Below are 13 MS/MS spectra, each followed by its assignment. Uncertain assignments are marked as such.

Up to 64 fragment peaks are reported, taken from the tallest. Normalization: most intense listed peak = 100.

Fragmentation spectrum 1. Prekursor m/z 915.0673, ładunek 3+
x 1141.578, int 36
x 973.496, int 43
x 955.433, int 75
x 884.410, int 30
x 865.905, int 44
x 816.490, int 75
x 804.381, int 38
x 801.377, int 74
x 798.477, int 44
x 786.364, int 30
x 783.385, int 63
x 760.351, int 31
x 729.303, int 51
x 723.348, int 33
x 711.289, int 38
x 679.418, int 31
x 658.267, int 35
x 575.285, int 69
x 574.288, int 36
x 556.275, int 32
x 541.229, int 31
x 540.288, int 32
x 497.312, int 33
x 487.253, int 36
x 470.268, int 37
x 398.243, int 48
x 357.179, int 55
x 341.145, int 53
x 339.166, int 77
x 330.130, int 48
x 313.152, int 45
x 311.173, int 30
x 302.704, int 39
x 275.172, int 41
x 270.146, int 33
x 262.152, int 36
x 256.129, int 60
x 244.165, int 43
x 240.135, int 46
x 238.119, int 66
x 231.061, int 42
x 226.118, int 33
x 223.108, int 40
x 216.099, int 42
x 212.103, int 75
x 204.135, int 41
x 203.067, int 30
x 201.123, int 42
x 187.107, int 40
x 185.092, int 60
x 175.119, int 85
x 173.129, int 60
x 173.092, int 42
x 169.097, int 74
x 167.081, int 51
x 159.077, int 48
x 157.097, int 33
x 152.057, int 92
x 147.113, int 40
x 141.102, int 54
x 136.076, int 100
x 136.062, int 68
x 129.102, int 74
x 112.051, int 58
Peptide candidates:
1. DDVSSATAVPSATPNEAEVTETS(ph)EAGK, 50%
2. DDVSSATAVPSATPNEAEVTET(ph)SEAGK, 35%
Assignments, taking the likeliest candidate: y1-18 = 129.10, y1 = 147.11, y2-17 = 187.11, a2 = 203.07, y2 = 204.14, b2 = 231.06, y3 = 275.17, b3 = 330.13, y6-98 = 574.29, b7-18 = 658.27, b8-18 = 729.30, y8-98 = 804.38

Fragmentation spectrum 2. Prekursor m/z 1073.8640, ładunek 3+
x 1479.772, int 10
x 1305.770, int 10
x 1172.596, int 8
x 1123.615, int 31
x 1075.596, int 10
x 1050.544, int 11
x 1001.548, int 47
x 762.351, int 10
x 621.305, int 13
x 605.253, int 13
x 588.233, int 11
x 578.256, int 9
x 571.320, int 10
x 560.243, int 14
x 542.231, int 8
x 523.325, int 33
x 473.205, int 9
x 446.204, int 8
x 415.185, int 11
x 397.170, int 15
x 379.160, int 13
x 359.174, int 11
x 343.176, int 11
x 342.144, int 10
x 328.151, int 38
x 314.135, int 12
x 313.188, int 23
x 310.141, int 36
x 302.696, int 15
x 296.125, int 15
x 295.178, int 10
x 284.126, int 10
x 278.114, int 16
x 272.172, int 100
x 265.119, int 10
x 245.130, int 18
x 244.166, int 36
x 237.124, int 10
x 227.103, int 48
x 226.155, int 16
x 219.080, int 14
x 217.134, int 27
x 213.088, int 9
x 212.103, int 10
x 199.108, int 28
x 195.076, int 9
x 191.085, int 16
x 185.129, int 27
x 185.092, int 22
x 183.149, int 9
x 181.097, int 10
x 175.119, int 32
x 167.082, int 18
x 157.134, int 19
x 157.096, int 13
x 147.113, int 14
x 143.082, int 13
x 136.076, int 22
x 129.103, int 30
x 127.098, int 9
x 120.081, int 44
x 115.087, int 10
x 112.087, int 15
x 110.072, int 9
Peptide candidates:
1. LASPETYNPFPTFSYTGPLRPVYPLS(ph)PK, 90%
Assignments: imm. R-17 = 112.09, imm. F = 120.08, y1-18 = 129.10, imm. Y = 136.08, y1 = 147.11, y3-98^2 = 157.10, a2 = 157.13, b2 = 185.13, y2-18 = 226.16, y2 = 244.17, internal SPE-18 = 296.13, internal PET-18 = 310.14, y3-98 = 313.19, internal SPE = 314.14, internal PET = 328.15, internal NPF = 359.17, internal TYN = 379.16, internal SPET = 415.19, y5-98 = 523.33, y5 = 621.31, y18-98^2 = 1001.55, y18^2 = 1050.54, y20-98^2 = 1123.62, y20^2 = 1172.60, y12-98 = 1305.77

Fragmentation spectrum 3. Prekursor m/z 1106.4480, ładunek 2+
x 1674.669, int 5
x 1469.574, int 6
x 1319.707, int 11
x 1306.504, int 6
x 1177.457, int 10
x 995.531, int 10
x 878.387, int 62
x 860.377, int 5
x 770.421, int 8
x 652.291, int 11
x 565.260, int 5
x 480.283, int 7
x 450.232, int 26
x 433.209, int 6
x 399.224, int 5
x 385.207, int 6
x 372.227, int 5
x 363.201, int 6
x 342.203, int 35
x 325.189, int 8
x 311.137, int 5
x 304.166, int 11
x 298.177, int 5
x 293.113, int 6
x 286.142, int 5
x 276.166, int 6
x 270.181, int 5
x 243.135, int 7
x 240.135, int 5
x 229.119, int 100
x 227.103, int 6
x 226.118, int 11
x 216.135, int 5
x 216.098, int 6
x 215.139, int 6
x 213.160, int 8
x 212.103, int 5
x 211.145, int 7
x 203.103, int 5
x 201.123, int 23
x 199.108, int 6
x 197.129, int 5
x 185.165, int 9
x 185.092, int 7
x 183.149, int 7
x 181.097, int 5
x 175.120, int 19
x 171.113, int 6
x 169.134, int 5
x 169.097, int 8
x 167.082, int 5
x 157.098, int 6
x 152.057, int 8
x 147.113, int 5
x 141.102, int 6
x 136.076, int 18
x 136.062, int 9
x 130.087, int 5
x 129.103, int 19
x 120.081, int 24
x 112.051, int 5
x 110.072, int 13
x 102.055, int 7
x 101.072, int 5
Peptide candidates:
1. VEIVGFYEDS(ph)DPESDSSTR, 99%
Assignments: imm. E = 102.06, imm. F = 120.08, internal VG-28 = 129.10, imm. Y = 136.08, internal VG = 157.10, y1 = 175.12, internal IV-28 = 185.17, internal PE-28 = 199.11, a2 = 201.12, internal IV = 213.16, internal EI-28 = 215.14, internal PE = 227.10, b2 = 229.12, internal EI = 243.14, internal IVG = 270.18, y2 = 276.17, internal YE = 293.11, internal VGF = 304.17, b3 = 342.20, y3 = 363.20, internal EIVG = 399.22, y4-17 = 433.21, y4 = 450.23, b5-18 = 480.28, y5 = 565.26, y6 = 652.29, y8-18 = 860.38, y8 = 878.39, y11-98 = 1177.46, y12-98 = 1306.50, y13-98 = 1469.57

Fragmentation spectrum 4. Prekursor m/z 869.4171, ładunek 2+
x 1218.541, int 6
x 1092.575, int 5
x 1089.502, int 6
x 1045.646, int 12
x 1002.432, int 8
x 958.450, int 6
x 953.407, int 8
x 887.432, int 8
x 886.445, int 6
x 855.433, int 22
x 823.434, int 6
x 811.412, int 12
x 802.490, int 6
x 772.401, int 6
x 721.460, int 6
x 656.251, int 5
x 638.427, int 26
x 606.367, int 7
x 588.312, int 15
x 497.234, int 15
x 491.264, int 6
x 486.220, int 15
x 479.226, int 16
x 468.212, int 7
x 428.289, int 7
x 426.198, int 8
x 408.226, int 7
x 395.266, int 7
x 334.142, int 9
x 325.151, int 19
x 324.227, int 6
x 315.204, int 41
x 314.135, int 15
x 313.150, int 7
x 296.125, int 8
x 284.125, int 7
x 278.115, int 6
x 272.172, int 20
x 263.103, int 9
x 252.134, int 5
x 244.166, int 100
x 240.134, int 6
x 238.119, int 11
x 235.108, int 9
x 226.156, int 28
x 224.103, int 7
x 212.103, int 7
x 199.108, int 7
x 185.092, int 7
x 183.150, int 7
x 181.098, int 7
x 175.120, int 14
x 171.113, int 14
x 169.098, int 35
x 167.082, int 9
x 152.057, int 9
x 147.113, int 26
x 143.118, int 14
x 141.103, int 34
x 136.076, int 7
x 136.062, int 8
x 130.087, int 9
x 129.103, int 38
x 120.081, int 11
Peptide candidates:
1. APSGTT(ph)PVQT(ph)PLLAPK, 75%
2. APSGT(ph)TPVQT(ph)PLLAPK, 20%
Assignments, taking the likeliest candidate: y1-18 = 129.10, y1-17 = 130.09, a2 = 141.10, y1 = 147.11, b2 = 169.10, y2-18 = 226.16, b3-18 = 238.12, y2 = 244.17, b4 = 313.15, y3 = 315.20, internal PLL = 324.23, internal PLLA = 395.27, y4 = 428.29, b6-98 = 497.23, y6 = 638.43, y7-98 = 721.46, b10-98 = 1002.43, y10-98 = 1045.65

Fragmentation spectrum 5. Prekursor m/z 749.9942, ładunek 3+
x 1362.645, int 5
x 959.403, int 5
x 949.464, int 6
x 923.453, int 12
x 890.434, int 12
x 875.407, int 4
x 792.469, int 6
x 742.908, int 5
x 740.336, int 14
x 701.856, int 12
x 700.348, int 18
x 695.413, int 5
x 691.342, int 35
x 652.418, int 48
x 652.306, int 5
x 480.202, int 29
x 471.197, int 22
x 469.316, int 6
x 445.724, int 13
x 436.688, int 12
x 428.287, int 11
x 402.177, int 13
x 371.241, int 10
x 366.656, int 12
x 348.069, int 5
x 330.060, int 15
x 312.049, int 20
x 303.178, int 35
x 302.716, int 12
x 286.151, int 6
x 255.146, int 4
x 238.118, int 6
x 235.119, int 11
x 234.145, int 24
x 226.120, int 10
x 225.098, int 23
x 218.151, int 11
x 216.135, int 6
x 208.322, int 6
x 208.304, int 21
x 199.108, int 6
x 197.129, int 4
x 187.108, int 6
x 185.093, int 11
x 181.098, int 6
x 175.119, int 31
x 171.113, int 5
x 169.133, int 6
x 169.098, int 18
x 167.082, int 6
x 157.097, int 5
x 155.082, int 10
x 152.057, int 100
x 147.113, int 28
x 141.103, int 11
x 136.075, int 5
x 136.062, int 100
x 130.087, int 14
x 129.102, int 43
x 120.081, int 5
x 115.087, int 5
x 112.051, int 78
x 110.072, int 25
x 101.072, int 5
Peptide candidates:
1. HSPHASDAS(ph)SVTTPPTS(ph)PIAK, 55%
2. HSPHASDAS(ph)SVTTPPT(ph)SPIAK, 15%
3. HSPHASDASS(ph)VTTPPTS(ph)PIAK, 10%
4. HSPHASDASSVTT(ph)PPTS(ph)PIAK, 5%
Assignments, taking the likeliest candidate: imm. H = 110.07, y1-18 = 129.10, y1-17 = 130.09, y1 = 147.11, y2 = 218.15, b2 = 225.10, b7^2 = 366.66, b8^2 = 402.18, y4 = 428.29, b9-98^2 = 436.69, y8^2 = 445.72, b10-98^2 = 480.20, y7-98 = 695.41, y8-98 = 792.47, y8 = 890.43, b10-98 = 959.40

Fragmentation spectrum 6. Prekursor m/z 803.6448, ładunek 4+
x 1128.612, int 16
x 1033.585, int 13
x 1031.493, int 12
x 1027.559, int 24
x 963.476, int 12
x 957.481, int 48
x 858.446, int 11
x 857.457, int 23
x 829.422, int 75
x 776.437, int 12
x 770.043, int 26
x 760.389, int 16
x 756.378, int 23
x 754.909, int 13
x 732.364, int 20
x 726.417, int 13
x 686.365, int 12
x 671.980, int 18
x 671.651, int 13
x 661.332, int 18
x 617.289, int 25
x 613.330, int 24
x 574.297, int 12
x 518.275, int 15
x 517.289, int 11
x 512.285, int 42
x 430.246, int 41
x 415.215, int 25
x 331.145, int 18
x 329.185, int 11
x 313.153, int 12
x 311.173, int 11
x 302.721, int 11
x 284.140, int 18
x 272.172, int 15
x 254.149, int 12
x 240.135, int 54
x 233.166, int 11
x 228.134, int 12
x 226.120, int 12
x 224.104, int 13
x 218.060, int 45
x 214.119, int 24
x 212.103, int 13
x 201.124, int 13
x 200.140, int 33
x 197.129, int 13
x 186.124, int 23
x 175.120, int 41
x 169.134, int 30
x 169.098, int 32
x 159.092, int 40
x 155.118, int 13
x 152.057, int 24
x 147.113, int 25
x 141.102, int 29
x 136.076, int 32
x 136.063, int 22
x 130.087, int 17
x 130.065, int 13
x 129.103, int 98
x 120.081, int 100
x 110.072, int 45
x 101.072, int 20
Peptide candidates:
1. EKAAAAAHIGLPATS(ph)TWGTGSPVGAPASGSPWK, 35%
2. EKAAAAAHIGLPAT(ph)STWGTGSPVGAPASGSPWK, 25%
3. EKAAAAAHIGLPATST(ph)WGTGSPVGAPASGSPWK, 15%
4. EKAAAAAHIGLPATSTWGTGS(ph)PVGAPASGSPWK, 10%
Assignments, taking the likeliest candidate: imm. H = 110.07, y1-18 = 129.10, y1-17 = 130.09, y1 = 147.11, imm. W = 159.09, internal AAA = 214.12, internal GAP = 226.12, internal VGA = 228.13, b2-18 = 240.14, internal PVG = 254.15, b3-18 = 311.17, internal PASG = 313.15, b3 = 329.19, y8^2 = 415.22, y3 = 430.25, b11^2 = 517.29, y5 = 574.30, b7 = 613.33, y6 = 661.33, y7 = 732.36, y8 = 829.42, b18-98^2 = 858.45, y10 = 957.48, b11 = 1033.59

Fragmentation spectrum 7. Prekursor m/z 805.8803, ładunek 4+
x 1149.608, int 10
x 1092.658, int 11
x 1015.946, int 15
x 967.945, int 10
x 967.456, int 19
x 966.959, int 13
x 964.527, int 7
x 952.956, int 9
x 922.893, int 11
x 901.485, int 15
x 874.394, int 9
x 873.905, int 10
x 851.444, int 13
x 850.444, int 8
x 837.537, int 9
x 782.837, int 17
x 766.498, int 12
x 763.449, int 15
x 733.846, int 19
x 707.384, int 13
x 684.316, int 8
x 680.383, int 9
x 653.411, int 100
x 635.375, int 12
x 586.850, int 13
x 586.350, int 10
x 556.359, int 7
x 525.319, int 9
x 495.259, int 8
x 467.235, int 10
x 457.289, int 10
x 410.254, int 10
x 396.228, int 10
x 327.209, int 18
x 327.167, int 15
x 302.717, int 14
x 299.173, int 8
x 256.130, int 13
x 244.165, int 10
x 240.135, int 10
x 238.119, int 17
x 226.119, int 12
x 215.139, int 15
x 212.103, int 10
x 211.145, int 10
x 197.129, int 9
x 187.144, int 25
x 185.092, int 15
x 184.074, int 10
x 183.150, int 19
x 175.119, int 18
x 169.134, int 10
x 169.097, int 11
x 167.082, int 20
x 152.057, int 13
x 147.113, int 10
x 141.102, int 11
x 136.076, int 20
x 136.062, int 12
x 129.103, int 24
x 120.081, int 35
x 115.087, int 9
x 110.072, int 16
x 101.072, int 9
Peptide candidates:
1. NS(ph)MRPATES(ph)REGSVPNSPAPSAALPVGRPK, 25%
2. NS(ph)MRPATESREGS(ph)VPNSPAPSAALPVGRPK, 20%
3. NS(ph)MRPAT(ph)ESREGSVPNSPAPSAALPVGRPK, 15%
4. NSMRPATES(ph)REGS(ph)VPNSPAPSAALPVGRPK, 5%
Assignments, taking the likeliest candidate: y1-18 = 129.10, y1 = 147.11, b2-98 = 184.07, internal SPA-18 = 238.12, y2 = 244.17, internal SPA = 256.13, internal APSA = 327.17, y6^2 = 327.21, internal PVGR = 410.25, y4 = 457.29, internal PAPSAA = 495.26, y5 = 556.36, y6 = 653.41, y7 = 766.50, b14-98^2 = 782.84, y8 = 837.54, b19-98^2 = 1015.95, y11 = 1092.66

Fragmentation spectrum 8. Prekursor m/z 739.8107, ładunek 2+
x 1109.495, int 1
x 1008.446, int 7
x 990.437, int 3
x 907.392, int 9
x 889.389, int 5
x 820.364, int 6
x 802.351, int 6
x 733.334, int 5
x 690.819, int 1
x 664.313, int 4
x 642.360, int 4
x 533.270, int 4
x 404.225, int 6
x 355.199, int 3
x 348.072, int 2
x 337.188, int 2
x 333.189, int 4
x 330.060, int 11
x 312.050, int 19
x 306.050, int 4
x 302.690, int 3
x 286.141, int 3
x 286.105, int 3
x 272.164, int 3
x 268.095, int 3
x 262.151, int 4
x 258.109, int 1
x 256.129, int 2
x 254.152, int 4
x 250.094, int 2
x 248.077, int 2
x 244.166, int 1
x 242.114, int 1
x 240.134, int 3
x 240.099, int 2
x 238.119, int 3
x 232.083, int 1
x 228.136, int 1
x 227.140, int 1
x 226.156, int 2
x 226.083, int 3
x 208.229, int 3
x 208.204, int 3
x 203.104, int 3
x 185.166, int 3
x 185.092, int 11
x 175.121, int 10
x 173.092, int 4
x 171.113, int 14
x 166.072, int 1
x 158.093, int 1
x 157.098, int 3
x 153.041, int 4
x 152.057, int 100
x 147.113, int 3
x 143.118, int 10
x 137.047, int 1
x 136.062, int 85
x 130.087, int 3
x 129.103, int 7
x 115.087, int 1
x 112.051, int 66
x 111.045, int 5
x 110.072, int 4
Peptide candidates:
1. VATTTSSS(ph)MEAASR, 75%
2. VATTTSS(ph)SMEAASR, 15%
Assignments, taking the likeliest candidate: a2 = 143.12, y1-17 = 158.09, b2 = 171.11, y1 = 175.12, a3 = 244.17, b3-18 = 254.15, y2 = 262.15, b3 = 272.16, y3 = 333.19, b4-18 = 355.20, y4 = 404.23, y5 = 533.27, y6 = 664.31, precursor-98^2 = 690.82, y7-98 = 733.33, y8-98 = 820.36, y9-98 = 907.39, y10-98 = 1008.45, y11-98 = 1109.50

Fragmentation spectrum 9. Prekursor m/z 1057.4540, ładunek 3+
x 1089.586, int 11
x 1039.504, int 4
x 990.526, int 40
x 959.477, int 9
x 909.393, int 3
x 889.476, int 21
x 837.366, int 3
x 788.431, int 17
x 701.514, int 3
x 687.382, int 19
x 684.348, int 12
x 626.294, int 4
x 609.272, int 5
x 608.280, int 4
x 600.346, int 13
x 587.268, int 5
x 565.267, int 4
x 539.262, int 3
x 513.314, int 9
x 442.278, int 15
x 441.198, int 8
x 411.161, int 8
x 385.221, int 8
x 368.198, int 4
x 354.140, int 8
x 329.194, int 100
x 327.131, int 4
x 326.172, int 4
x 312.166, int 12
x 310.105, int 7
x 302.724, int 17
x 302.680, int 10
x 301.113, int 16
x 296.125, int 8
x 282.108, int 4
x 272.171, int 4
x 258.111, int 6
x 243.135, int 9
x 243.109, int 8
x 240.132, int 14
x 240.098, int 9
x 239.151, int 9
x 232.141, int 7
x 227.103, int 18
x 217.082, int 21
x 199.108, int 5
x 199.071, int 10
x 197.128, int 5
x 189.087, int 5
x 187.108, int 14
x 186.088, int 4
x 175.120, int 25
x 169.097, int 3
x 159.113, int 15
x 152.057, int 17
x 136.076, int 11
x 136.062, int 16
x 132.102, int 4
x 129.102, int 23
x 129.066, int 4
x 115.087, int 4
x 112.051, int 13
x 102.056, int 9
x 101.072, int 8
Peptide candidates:
1. S(ph)VANDLNGNDAVSYSTS(ph)PEVTTTSSALPGR, 25%
2. SVANDLNGNDAVS(ph)YSTS(ph)PEVTTTSSALPGR, 15%
3. SVANDLNGNDAVSYS(ph)TS(ph)PEVTTTSSALPGR, 10%
4. SVANDLNGNDAVSYST(ph)S(ph)PEVTTTSSALPGR, 10%
Assignments, taking the likeliest candidate: imm. E = 102.06, imm. Y = 136.08, internal VS-28 = 159.11, b2-98 = 169.10, y1 = 175.12, internal AN = 186.09, internal VS = 187.11, internal ST = 189.09, internal PE-28 = 199.11, internal PE = 227.10, y2 = 232.14, b3-98 = 240.13, internal AND = 301.11, y3-17 = 312.17, internal PEV = 326.17, y3 = 329.19, y4 = 442.28, y5 = 513.31, y6 = 600.35, y7 = 687.38, y8 = 788.43, y9 = 889.48, y10 = 990.53, y11 = 1089.59

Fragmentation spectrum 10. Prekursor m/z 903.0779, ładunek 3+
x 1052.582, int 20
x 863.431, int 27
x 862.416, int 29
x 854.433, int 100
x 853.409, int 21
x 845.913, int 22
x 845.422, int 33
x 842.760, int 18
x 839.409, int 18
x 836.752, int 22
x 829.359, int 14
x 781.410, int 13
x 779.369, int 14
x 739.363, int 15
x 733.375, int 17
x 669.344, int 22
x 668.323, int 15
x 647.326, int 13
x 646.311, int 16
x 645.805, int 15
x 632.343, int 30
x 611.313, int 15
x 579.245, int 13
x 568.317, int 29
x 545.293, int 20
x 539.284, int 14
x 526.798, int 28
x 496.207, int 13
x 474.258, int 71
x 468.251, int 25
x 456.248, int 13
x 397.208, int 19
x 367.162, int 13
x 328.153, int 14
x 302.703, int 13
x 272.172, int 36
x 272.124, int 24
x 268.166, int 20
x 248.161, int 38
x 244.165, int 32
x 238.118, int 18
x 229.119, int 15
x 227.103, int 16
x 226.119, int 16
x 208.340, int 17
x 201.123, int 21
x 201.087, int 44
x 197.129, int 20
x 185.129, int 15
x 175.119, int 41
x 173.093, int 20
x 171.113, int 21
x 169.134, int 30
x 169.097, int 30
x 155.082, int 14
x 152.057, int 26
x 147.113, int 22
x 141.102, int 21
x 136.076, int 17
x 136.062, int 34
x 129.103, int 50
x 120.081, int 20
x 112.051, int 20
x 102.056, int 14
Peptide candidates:
1. AEAPVAEAIEAPASEET(ph)VETSAPETK, 80%
2. AEAPVAEAIEAPAS(ph)EETVETSAPETK, 20%
Assignments, taking the likeliest candidate: imm. E = 102.06, y1-18 = 129.10, y1 = 147.11, a2 = 173.09, b2 = 201.09, y4-17^2 = 229.12, y2 = 248.16, internal APV = 268.17, b3 = 272.12, internal PET = 328.15, internal EAPV = 397.21, y4-18 = 456.25, b5 = 468.25, y4 = 474.26, b6 = 539.28, y5 = 545.29, b7 = 668.32, y7 = 733.38, b8 = 739.36, y15-98^2 = 779.37, y8 = 862.42

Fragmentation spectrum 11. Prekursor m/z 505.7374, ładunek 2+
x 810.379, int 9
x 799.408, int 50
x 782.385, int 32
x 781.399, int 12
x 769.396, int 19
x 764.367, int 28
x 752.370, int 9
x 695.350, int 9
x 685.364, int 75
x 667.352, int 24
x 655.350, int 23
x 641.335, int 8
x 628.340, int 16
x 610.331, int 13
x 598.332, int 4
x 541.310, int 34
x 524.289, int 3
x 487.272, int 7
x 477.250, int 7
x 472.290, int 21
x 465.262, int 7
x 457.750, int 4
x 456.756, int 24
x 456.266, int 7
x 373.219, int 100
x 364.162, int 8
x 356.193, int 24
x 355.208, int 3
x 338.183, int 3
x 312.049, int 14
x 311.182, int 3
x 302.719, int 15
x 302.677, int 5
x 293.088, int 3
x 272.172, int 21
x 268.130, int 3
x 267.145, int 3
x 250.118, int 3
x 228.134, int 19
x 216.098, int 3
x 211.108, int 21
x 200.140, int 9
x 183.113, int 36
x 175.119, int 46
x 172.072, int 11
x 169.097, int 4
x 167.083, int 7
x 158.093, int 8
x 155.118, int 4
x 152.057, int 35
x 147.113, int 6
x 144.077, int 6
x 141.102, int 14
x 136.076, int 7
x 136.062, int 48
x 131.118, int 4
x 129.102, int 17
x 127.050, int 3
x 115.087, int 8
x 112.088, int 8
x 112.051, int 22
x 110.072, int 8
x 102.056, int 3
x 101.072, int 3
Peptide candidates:
1. INGSS(ph)VPTR, 70%
2. INGS(ph)SVPTR, 25%
Assignments, taking the likeliest candidate: imm. R-17 = 112.09, internal NG-28 = 144.08, y1-17 = 158.09, internal NG = 172.07, y1 = 175.12, a2 = 200.14, b2-17 = 211.11, b2 = 228.13, b3-18 = 267.15, b3-17 = 268.13, y3-18 = 355.21, y3-17 = 356.19, y3 = 373.22, precursor-98^2 = 456.76, y4 = 472.29, y5-98 = 541.31, y6-98 = 628.34, y7-98 = 685.36, y8-98 = 799.41

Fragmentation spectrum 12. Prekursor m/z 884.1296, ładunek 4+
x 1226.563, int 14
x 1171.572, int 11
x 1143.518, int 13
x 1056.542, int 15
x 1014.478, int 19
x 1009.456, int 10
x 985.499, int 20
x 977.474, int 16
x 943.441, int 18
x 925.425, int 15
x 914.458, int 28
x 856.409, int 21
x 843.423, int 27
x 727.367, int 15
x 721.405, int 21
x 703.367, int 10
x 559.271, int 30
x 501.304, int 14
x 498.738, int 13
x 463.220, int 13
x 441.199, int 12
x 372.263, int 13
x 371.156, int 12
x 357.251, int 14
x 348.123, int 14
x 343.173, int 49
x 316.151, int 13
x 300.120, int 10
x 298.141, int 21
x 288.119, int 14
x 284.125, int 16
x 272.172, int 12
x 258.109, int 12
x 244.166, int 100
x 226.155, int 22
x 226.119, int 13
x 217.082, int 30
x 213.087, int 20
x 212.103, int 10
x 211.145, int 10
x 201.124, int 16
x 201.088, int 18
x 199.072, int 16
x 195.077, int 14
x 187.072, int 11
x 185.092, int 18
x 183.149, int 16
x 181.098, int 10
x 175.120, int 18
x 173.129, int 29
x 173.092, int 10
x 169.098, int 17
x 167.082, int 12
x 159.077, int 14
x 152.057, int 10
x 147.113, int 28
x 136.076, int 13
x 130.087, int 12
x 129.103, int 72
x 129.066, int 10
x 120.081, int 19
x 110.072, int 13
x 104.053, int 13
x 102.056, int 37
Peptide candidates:
1. KATEEPAESAETVDTMDTTADADAAAAS(ph)SDEKPK, 85%
Assignments: imm. E = 102.06, imm. M = 104.05, y1-18 = 129.10, y1-17 = 130.09, y1 = 147.11, internal SA = 159.08, internal PA = 169.10, internal AT = 173.09, internal TV-28 = 173.13, internal AD = 187.07, internal ES-18 = 199.07, internal AE = 201.09, internal TV = 201.12, internal ES = 217.08, y2-18 = 226.16, y2 = 244.17, internal ADA = 258.11, internal AES = 288.12, internal EPA = 298.14, internal TVD = 316.15, internal DTM = 348.12, y3 = 372.26, b9-18^2 = 463.22, b10-18^2 = 498.74, y4 = 501.30, b5 = 559.27, y6 = 703.37, b7 = 727.37, y8-98 = 843.42, b8 = 856.41, y9-98 = 914.46, b9-18 = 925.43, b9 = 943.44, y10-98 = 985.50, b10 = 1014.48, y11-98 = 1056.54, b11 = 1143.52, y12-98 = 1171.57, b12-18 = 1226.56

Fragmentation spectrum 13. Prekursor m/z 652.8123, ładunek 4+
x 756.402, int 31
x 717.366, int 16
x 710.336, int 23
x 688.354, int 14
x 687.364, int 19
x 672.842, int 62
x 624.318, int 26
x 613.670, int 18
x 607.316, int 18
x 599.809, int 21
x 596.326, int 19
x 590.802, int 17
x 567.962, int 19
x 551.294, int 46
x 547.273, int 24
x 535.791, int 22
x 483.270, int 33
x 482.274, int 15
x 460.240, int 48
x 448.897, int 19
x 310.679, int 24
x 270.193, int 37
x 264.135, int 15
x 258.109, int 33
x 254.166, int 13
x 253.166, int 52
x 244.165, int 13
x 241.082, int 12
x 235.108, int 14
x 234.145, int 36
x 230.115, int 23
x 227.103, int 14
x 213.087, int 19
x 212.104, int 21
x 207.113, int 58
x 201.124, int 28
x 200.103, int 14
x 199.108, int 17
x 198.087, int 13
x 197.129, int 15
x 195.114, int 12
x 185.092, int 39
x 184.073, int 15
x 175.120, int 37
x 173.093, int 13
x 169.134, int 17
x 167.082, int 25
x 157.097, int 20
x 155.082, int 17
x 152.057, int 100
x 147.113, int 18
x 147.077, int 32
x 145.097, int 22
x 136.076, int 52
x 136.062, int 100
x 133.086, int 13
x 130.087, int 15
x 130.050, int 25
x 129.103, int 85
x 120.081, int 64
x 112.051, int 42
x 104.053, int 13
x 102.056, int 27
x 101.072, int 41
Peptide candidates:
1. IRPDS(ph)PSTTQTPSSTRPVSEKEQ, 75%
Assignments: imm. Q = 101.07, imm. E = 102.06, y1-17 = 130.05, y1 = 147.08, b3-18^2 = 175.12, b2-17 = 253.17, y2-18 = 258.11, b2 = 270.19, y12^3 = 448.90, b4 = 482.27, b5-98 = 551.29, y11^2 = 624.32, y12^2 = 672.84

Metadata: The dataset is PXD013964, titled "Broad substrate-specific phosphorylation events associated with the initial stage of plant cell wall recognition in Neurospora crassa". Organism: Neurospora crassa. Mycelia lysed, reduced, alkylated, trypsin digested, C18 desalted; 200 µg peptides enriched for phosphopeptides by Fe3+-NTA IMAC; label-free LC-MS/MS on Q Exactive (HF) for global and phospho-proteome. Proteins were cut into peptides with trypsin.